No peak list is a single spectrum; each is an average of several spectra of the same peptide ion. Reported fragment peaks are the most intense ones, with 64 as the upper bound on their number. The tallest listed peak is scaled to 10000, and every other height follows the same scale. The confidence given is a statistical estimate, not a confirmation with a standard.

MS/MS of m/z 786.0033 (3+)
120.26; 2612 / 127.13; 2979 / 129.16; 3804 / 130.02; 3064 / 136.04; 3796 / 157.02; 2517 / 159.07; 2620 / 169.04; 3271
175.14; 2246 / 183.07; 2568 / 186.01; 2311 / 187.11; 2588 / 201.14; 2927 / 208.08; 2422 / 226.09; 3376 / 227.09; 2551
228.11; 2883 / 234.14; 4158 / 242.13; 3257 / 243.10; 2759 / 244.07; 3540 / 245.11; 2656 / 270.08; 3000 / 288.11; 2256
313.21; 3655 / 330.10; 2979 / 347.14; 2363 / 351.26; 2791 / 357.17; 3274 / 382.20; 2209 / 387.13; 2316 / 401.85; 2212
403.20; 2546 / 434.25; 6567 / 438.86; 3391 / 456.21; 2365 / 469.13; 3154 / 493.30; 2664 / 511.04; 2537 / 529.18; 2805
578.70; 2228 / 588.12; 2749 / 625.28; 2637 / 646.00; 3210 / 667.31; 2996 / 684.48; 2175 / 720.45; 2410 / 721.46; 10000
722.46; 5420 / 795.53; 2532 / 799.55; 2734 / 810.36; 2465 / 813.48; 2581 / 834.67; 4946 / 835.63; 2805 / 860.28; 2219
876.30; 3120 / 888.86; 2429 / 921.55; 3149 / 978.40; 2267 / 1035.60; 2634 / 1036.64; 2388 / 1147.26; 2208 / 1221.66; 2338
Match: S(+79.97)GGSSESS(+79.97)PLSGQNSLSSLSISK
Confidence in the match: very weak, 20%
Alternative assignments: S(+79.97)GGSSESSPLS(+79.97)GQNSLSSLSISK [very weak, 10%]; SGGS(+79.97)SESS(+79.97)PLSGQNSLSSLSISK [very weak, 10%]; SGGS(+79.97)SESSPLS(+79.97)GQNSLSSLSISK [very weak, 5%]; other [weak, 55%]
The fragments leave the site open.
Peak identities (top candidate):
120.26; 2612 = unassigned / 127.13; 2979 = b2-H3PO4+ / 129.16; 3804 = y1-H2O+ / 130.02; 3064 = unassigned / 136.04; 3796 = unassigned / 157.02; 2517 = unassigned / 159.07; 2620 = unassigned / 169.04; 3271 = unassigned
175.14; 2246 = unassigned / 183.07; 2568 = unassigned / 186.01; 2311 = unassigned / 187.11; 2588 = unassigned / 201.14; 2927 = unassigned / 208.08; 2422 = unassigned / 226.09; 3376 = unassigned / 227.09; 2551 = unassigned
228.11; 2883 = unassigned / 234.14; 4158 = y2+ / 242.13; 3257 = unassigned / 243.10; 2759 = unassigned / 244.07; 3540 = unassigned / 245.11; 2656 = unassigned / 270.08; 3000 = unassigned / 288.11; 2256 = unassigned
313.21; 3655 = unassigned / 330.10; 2979 = unassigned / 347.14; 2363 = y3+ / 351.26; 2791 = unassigned / 357.17; 3274 = unassigned / 382.20; 2209 = unassigned / 387.13; 2316 = unassigned / 401.85; 2212 = unassigned
403.20; 2546 = unassigned / 434.25; 6567 = y4+ / 438.86; 3391 = unassigned / 456.21; 2365 = b5+ / 469.13; 3154 = unassigned / 493.30; 2664 = unassigned / 511.04; 2537 = unassigned / 529.18; 2805 = unassigned
578.70; 2228 = unassigned / 588.12; 2749 = unassigned / 625.28; 2637 = unassigned / 646.00; 3210 = unassigned / 667.31; 2996 = unassigned / 684.48; 2175 = unassigned / 720.45; 2410 = unassigned / 721.46; 10000 = y7+
722.46; 5420 = y7+ M+1 / 795.53; 2532 = unassigned / 799.55; 2734 = unassigned / 810.36; 2465 = unassigned / 813.48; 2581 = unassigned / 834.67; 4946 = y8+ / 835.63; 2805 = y8+ M+1 / 860.28; 2219 = unassigned
876.30; 3120 = unassigned / 888.86; 2429 = unassigned / 921.55; 3149 = y9+ / 978.40; 2267 = unassigned / 1035.60; 2634 = y10+ / 1036.64; 2388 = unassigned / 1147.26; 2208 = unassigned / 1221.66; 2338 = unassigned

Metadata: Taxonomy: Zea mays. Note that fragmentation was by HCD. Fragment tolerance: 0.5 m/z.